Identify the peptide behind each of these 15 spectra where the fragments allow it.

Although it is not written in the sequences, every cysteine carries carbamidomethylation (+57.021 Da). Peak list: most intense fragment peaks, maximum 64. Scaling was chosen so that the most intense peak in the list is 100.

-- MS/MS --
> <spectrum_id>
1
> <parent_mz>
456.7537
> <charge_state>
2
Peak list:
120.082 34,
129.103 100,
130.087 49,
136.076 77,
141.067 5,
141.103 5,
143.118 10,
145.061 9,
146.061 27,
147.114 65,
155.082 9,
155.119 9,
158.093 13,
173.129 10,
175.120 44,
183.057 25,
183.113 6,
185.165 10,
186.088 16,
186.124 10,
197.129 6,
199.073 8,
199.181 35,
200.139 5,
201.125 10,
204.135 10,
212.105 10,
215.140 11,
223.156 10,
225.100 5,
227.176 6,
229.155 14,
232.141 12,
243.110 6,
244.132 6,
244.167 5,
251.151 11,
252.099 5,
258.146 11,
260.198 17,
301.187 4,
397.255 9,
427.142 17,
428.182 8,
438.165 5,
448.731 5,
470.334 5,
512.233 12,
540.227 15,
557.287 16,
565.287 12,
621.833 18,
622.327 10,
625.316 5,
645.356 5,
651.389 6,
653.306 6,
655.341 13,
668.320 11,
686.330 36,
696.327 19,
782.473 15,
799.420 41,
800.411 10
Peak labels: 129.103 -> y1-H2O; 130.087 -> y1-NH3; 147.114 -> y1; 199.181 -> a2; 227.176 -> b2; 260.198 -> y2; 397.255 -> y3; 427.142 -> internal ECH; 540.227 -> internal LECH; 557.287 -> y4; 625.316 -> a5; 653.306 -> b5; 668.320 -> y5-H2O; 686.330 -> y5; 799.420 -> y6
Sequences that fit:
* ILECHLK, high, 99%
Elemental formula: C40H69N11O11S; Intensity explained: 41%

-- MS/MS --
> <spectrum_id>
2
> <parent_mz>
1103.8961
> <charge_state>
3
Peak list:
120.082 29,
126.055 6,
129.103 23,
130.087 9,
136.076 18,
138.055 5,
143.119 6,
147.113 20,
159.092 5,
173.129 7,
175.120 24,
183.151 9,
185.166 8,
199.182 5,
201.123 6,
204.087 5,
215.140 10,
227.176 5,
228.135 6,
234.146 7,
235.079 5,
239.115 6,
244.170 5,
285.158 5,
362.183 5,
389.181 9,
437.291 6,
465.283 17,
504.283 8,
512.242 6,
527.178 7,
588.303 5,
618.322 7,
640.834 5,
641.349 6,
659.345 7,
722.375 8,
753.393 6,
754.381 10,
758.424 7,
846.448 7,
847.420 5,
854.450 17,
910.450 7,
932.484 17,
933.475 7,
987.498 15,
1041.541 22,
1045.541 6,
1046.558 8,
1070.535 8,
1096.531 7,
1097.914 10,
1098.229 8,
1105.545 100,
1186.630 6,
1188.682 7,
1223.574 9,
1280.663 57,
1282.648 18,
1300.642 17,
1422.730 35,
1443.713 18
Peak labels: 129.103 -> y1-H2O; 130.087 -> y1-NH3; 136.076 -> imm(Y); 147.113 -> y1; 235.079 -> b2; 504.283 -> y4; 527.178 -> b4; 618.322 -> y6; 640.834 -> y12(2+); 722.375 -> y13(2+); 753.393 -> b13(2+); 854.450 -> y8; 1070.535 -> y10; 1098.229 -> parent-NH3(3+); 1280.663 -> y12; 1443.713 -> y13
Sequences that fit:
* SM(ox)YELLKPDGELITLM(ox)YPITDHVGGPPYK, fairly high, 90%
Elemental formula: C151H233N33O46S2; Intensity explained: 29%

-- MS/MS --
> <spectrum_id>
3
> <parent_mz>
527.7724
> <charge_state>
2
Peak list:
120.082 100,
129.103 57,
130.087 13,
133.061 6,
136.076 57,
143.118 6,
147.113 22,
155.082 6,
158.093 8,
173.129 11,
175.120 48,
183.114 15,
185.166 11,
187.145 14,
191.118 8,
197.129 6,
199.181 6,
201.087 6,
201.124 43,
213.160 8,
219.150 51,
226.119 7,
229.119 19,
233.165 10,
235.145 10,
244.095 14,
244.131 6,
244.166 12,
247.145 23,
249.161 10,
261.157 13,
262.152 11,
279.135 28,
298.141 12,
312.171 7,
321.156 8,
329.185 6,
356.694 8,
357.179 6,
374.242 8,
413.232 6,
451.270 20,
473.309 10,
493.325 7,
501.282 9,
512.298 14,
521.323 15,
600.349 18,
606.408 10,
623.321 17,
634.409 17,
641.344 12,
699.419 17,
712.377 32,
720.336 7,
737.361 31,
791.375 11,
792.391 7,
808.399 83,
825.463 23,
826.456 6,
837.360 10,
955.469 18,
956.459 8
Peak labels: 120.082 -> imm(F); 136.076 -> imm(Y); 158.093 -> y1-NH3; 175.120 -> y1; 201.124 -> internal DI-CO; 219.150 -> a2; 229.119 -> internal DI; 247.145 -> b2; 321.156 -> y2-NH3; 451.270 -> y3; 623.321 -> y5; 720.336 -> y6-NH3; 737.361 -> y6; 791.375 -> y7-NH3; 808.399 -> y7; 955.469 -> y8
Sequences that fit:
* VFANGDIYR, high, 99%
Elemental formula: C48H71N13O14; Intensity explained: 48%

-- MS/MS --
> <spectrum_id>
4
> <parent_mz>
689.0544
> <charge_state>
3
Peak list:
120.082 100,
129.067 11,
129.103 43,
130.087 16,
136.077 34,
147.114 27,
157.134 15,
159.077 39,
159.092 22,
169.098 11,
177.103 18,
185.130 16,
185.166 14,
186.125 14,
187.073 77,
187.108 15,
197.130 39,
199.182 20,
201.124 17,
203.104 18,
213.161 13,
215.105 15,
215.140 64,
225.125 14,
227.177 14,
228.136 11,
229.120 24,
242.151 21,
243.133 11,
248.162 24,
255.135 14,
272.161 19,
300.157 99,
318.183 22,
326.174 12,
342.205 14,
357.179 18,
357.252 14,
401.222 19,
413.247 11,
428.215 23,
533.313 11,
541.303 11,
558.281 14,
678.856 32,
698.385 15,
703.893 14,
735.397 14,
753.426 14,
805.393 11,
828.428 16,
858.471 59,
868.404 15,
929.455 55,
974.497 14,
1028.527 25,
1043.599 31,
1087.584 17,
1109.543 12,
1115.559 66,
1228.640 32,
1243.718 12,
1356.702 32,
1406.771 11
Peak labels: 120.082 -> imm(F); 129.103 -> y1-H2O; 130.087 -> y1-NH3; 136.077 -> imm(Y); 147.114 -> y1; 159.092 -> imm(W); 215.140 -> a2; 225.125 -> b2-H2O; 243.133 -> b2; 272.161 -> a3; 300.157 -> b3; 318.183 -> internal IGF; 326.174 -> internal PLD; 533.313 -> y4; 703.893 -> y12(2+); 753.426 -> y13(2+); 858.471 -> y7; 1043.599 -> y9; 1243.718 -> y11; 1406.771 -> y12
Sequences that fit:
* EIGFIVYSIGKPLDSWLK, high, 99%
Elemental formula: C100H153N21O26; Intensity explained: 40%

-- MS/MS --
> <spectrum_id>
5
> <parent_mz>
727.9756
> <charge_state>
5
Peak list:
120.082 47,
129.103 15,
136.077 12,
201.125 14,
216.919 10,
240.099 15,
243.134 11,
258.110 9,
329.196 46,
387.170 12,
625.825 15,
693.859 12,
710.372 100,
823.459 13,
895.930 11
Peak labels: 120.082 -> imm(F); 201.125 -> internal IS; 240.099 -> b2-H2O; 258.110 -> b2; 329.196 -> y3; 387.170 -> b3-H2O; 625.825 -> y12(2+); 710.372 -> y6; 823.459 -> y7
Sequences that fit:
* EQFPTISFADFHQLAGVVAVEVTGGPDIPFHPGR, low, 60%

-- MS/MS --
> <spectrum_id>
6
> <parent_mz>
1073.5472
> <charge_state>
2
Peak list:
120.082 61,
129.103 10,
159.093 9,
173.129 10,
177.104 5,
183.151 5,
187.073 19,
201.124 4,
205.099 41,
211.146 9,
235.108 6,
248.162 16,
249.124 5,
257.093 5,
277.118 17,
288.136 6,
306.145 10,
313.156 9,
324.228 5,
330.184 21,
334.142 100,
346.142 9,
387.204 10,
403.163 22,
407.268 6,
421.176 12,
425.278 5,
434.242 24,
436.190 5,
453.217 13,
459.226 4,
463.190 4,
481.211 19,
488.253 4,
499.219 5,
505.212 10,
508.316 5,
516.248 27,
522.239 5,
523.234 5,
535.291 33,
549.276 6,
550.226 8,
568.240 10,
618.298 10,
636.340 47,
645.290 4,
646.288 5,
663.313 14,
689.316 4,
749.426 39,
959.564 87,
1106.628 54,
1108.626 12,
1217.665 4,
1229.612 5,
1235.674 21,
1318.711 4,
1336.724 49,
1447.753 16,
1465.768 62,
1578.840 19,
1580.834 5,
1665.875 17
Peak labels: 120.082 -> imm(F); 129.103 -> y1-H2O; 159.093 -> imm(W); 173.129 -> internal SI-CO; 177.104 -> a2; 183.151 -> internal PI-CO; 187.073 -> internal GE; 201.124 -> internal SI; 205.099 -> b2; 211.146 -> internal PI; 235.108 -> internal FS; 248.162 -> y2; 249.124 -> internal EF-CO; 277.118 -> internal EF; 288.136 -> internal TW; 306.145 -> a3; 324.228 -> internal PIL; 334.142 -> b3; 421.176 -> internal GEFS; 425.278 -> internal PILT; 434.242 -> y3; 453.217 -> a4; 481.211 -> b4; 535.291 -> y4; 568.240 -> b5; 636.340 -> y5; 663.313 -> b6-H2O; 749.426 -> y6; 959.564 -> y8; 1106.628 -> y9; 1217.665 -> y10-H2O; 1235.674 -> y10; 1318.711 -> y11-H2O; 1336.724 -> y11; 1447.753 -> y12-H2O; 1465.768 -> y12; 1578.840 -> y13; 1665.875 -> y14
Sequences that fit:
* FGEFSIETEFPILTTWTK, high, 99%
Elemental formula: C103H148N20O30; Intensity explained: 80%

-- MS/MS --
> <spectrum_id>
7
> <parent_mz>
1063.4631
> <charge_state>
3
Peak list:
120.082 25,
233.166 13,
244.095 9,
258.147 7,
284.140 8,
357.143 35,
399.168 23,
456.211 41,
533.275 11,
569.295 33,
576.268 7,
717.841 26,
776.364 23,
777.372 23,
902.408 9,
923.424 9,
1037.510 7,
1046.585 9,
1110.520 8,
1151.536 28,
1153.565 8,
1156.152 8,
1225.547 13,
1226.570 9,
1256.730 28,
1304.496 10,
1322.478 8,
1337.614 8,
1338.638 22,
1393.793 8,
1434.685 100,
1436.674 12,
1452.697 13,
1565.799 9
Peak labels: 120.082 -> imm(F); 244.095 -> internal NE; 258.147 -> y2-H2O; 284.140 -> internal PW; 399.168 -> internal PWD; 533.275 -> y4; 576.268 -> y9(2+); 717.841 -> y11(2+); 776.364 -> y6; 777.372 -> y6+i; 923.424 -> y7; 1151.536 -> y9; 1304.496 -> b15-H2O; 1322.478 -> b15; 1337.614 -> y10; 1434.685 -> y11
Sequences that fit:
* GGCGSDNTSGDGSGLMTSIPWDLFNEWAEK, low, 60%

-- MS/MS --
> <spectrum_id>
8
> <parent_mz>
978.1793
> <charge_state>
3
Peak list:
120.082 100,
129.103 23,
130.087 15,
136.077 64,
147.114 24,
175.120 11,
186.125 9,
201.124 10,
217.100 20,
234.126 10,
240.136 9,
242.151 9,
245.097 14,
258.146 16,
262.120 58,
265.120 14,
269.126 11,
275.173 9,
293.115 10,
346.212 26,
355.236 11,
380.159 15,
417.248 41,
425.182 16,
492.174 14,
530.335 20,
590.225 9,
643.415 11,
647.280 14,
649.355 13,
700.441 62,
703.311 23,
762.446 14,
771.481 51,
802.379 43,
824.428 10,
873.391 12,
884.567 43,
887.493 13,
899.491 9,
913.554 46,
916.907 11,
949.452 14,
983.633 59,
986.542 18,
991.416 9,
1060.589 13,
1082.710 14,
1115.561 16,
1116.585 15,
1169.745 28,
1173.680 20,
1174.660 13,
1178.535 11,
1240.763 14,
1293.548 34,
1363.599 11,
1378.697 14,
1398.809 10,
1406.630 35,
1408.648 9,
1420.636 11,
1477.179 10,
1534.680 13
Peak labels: 120.082 -> imm(F); 129.103 -> y1-H2O; 130.087 -> y1-NH3; 136.077 -> imm(Y); 147.114 -> y1; 234.126 -> internal FN-CO; 242.151 -> internal IQ; 258.146 -> y2-NH3; 262.120 -> internal FN; 275.173 -> y2; 346.212 -> y3; 355.236 -> internal LAGL; 417.248 -> y4; 492.174 -> internal FNDD; 530.335 -> y5; 590.225 -> b5; 643.415 -> y6; 647.280 -> b11(2+); 700.441 -> y7; 703.311 -> b6; 771.481 -> y8; 802.379 -> b7; 873.391 -> b16-H2O(2+); 884.567 -> y9; 916.907 -> b17-H2O(2+); 949.452 -> b8; 983.633 -> y10; 1082.710 -> y11; 1169.745 -> y12; 1178.535 -> b10; 1240.763 -> y13; 1293.548 -> b11; 1406.630 -> b12; 1534.680 -> b13
Sequences that fit:
* YSDSHLVFNDDIQGTASVVLAGLIAAQK, high, 99%
Elemental formula: C130H206N34O43; Intensity explained: 69%

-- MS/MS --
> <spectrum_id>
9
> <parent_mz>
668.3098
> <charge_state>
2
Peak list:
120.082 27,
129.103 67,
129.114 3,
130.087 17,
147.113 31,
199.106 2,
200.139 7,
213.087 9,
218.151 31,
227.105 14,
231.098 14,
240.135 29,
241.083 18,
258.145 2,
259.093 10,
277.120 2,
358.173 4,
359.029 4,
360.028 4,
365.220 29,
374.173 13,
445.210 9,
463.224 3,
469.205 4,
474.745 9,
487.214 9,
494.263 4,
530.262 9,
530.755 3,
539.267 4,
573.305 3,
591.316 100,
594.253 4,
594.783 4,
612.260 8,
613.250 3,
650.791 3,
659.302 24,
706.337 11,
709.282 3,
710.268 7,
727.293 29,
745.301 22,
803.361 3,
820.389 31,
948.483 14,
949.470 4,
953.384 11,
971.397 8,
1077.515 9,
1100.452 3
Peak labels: 120.082 -> imm(F); 129.103 -> y1-H2O; 130.087 -> y1-NH3; 147.113 -> y1; 200.139 -> y2-H2O; 213.087 -> internal DP; 218.151 -> y2; 227.105 -> internal PE; 231.098 -> a2; 240.135 -> internal EK-H2O; 241.083 -> b2-H2O; 258.145 -> internal EK; 259.093 -> b2; 277.120 -> internal EF; 358.173 -> internal KND; 365.220 -> y3; 374.173 -> internal PEF; 445.210 -> internal PEFA; 474.745 -> y8(2+); 487.214 -> internal EKND; 494.263 -> y4; 530.262 -> y9-H2O(2+); 530.755 -> y9-NH3(2+); 539.267 -> y9(2+); 573.305 -> y5-H2O; 591.316 -> y5; 594.783 -> y10-H2O(2+); 612.260 -> b5-H2O; 613.250 -> b5-NH3; 659.302 -> parent-H2O(2+); 706.337 -> y6; 727.293 -> b6-H2O; 745.301 -> b6; 803.361 -> y7-NH3; 820.389 -> y7; 948.483 -> y8; 953.384 -> b8-H2O; 971.397 -> b8; 1077.515 -> y9; 1100.452 -> b9-H2O
Sequences that fit:
* EEEKNDPEFAK, high, 99%
Elemental formula: C57H86N14O23; Intensity explained: 94%

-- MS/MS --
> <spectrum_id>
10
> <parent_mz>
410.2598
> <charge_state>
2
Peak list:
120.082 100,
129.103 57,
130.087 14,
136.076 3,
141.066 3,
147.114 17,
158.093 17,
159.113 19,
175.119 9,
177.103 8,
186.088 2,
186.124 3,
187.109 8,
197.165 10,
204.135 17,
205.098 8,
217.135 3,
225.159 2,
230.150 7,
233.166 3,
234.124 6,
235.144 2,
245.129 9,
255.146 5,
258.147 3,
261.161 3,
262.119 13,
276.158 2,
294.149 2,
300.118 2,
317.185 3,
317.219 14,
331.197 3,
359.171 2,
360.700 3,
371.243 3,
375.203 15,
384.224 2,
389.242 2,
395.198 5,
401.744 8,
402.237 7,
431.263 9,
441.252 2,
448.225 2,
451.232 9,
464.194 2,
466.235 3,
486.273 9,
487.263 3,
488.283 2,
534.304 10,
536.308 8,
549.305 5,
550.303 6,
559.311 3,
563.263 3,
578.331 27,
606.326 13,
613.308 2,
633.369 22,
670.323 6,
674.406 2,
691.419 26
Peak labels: 120.082 -> imm(F); 129.103 -> y1-H2O; 130.087 -> y1-NH3; 147.114 -> y1; 186.124 -> y2-H2O; 187.109 -> y2-NH3; 204.135 -> y2; 225.159 -> b2-NH3; 233.166 -> internal LF-CO; 234.124 -> internal FN-CO; 261.161 -> internal LF; 262.119 -> internal FN; 317.219 -> y3; 371.243 -> b3-H2O; 375.203 -> internal LFN; 401.744 -> parent-NH3(2+); 431.263 -> y4; 486.273 -> b4-NH3; 578.331 -> y5; 691.419 -> y6
Sequences that fit:
* KLFNLGK, high, 99%
Elemental formula: C39H66N10O9; Intensity explained: 59%

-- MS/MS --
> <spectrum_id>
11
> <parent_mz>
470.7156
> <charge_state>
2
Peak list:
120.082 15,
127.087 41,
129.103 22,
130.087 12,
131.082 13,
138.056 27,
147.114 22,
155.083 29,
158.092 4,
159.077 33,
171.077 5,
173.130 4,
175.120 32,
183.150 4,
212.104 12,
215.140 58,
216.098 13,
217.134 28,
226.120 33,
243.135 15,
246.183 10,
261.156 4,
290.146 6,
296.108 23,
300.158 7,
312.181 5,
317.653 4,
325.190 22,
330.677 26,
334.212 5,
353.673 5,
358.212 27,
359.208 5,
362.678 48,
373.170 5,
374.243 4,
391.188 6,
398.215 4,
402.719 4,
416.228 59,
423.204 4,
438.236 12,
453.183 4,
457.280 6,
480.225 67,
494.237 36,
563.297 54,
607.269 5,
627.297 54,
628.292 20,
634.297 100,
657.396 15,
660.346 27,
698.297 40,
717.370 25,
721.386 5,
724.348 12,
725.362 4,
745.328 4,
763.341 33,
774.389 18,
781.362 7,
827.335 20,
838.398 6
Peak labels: 120.082 -> imm(F); 158.092 -> y1-NH3; 175.120 -> y1; 215.140 -> a2; 243.135 -> b2; 290.146 -> y2; 300.158 -> b3; 494.237 -> y4; 634.297 -> y6-CH4SO; 698.297 -> y6; 763.341 -> y7-CH4SO; 827.335 -> y7
Sequences that fit:
* LEGM(ox)GFDR, high, 99%
Elemental formula: C39H61N11O14S; Intensity explained: 29%

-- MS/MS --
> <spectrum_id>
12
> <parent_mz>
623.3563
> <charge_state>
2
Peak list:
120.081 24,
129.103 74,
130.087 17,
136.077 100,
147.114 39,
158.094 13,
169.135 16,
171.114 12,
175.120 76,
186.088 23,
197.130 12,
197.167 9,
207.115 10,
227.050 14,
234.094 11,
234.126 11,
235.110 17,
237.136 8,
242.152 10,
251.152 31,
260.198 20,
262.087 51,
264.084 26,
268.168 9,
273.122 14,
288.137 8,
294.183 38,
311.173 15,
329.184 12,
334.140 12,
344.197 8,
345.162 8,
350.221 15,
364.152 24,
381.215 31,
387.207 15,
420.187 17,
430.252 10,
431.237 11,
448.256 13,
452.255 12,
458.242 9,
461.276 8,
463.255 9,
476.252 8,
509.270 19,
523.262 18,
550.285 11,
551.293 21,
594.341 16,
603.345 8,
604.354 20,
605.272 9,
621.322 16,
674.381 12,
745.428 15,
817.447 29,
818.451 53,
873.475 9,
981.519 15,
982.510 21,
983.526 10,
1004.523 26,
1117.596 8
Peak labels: 129.103 -> y1-H2O; 130.087 -> y1-NH3; 147.114 -> y1; 260.198 -> y2; 329.184 -> y7-NH3(2+); 461.276 -> y4; 603.345 -> y6; 674.381 -> y7; 745.428 -> y8; 873.475 -> y9; 1004.523 -> y10; 1117.596 -> y11
Sequences that fit:
* KIMQAAAASNLK, fairly high, 90%
Elemental formula: C53H96N16O16S; Intensity explained: 20%

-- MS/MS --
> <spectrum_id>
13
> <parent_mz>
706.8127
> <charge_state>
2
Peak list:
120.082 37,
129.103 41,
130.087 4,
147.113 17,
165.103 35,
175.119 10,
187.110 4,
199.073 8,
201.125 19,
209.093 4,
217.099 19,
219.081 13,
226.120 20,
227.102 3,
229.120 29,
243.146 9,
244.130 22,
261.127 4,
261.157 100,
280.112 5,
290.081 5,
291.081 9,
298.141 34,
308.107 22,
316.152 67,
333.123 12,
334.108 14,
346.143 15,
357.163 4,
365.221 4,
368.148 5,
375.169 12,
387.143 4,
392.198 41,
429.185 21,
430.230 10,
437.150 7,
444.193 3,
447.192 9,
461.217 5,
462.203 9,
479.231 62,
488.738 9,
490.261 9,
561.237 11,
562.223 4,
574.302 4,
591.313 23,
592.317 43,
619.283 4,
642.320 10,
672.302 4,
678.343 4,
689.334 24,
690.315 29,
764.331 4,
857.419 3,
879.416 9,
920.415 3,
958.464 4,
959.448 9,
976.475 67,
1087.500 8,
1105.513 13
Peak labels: 120.082 -> imm(F); 129.103 -> y1-H2O; 130.087 -> y1-NH3; 147.113 -> y1; 280.112 -> a2; 308.107 -> b2; 437.150 -> b3; 488.738 -> y9(2+); 490.261 -> y4; 591.313 -> y5; 678.343 -> y6; 879.416 -> y8; 958.464 -> y9-H2O; 959.448 -> y9-NH3; 976.475 -> y9; 1087.500 -> y10-H2O; 1105.513 -> y10
Sequences that fit:
* FCEPSNSTNQTK, high, 99%
Elemental formula: C57H89N17O23S; Intensity explained: 27%

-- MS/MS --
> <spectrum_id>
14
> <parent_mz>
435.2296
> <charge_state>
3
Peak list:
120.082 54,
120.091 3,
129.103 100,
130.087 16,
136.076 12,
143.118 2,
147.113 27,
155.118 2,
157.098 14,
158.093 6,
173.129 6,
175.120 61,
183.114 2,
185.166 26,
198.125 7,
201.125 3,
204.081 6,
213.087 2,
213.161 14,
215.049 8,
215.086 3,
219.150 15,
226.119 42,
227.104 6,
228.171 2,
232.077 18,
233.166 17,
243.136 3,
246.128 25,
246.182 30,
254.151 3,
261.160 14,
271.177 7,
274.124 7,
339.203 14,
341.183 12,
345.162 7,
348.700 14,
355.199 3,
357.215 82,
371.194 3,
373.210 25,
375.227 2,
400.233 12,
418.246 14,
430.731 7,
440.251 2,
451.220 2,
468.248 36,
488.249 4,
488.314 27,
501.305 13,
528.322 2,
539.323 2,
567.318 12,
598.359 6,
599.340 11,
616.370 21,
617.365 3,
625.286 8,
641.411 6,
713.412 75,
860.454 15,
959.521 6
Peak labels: 120.082 -> imm(F); 129.103 -> y1-H2O; 130.087 -> y1-NH3; 147.113 -> y1; 204.081 -> a2; 232.077 -> b2; 345.162 -> b3; 355.199 -> y3-H2O; 373.210 -> y3; 430.731 -> y7(2+); 501.305 -> y4; 860.454 -> y7; 959.521 -> y8
Sequences that fit:
* ACIVFPDKPEK, high, 99%
Elemental formula: C59H94N14O17S; Intensity explained: 29%

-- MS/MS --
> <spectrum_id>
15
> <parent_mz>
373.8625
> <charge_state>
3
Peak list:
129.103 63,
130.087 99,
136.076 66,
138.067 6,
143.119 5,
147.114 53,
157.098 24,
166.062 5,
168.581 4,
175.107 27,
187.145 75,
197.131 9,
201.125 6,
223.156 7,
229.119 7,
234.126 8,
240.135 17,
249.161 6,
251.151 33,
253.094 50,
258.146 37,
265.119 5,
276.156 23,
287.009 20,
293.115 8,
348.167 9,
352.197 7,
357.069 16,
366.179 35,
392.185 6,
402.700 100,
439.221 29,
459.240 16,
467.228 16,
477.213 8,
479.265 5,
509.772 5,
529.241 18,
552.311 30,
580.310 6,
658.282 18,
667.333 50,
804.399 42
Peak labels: 129.103 -> y1-H2O; 130.087 -> y1-NH3; 136.076 -> imm(Y); 147.114 -> y1; 175.107 -> a2; 201.125 -> internal DL-CO; 223.156 -> internal LH-CO; 229.119 -> internal DL; 251.151 -> internal LH; 253.094 -> internal HD; 258.146 -> y2-H2O; 265.119 -> internal YE-CO; 276.156 -> y2; 293.115 -> internal YE; 352.197 -> internal TLH; 366.179 -> internal LHD; 392.185 -> internal DLY; 402.700 -> y6(2+); 439.221 -> y3; 459.240 -> y7(2+); 467.228 -> internal TLHD; 479.265 -> internal LHDL; 509.772 -> y8(2+); 529.241 -> internal HDLY; 552.311 -> y4; 667.333 -> y5; 804.399 -> y6
Sequences that fit:
* TTLHDLYEK, high, 99%
Elemental formula: C50H78N12O17; Intensity explained: 78%

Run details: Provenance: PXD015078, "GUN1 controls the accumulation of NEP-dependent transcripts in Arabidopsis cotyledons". Organism(s): Arabidopsis thaliana. The sample was digested using trypsin. Mass spectrometer: Q Exactive.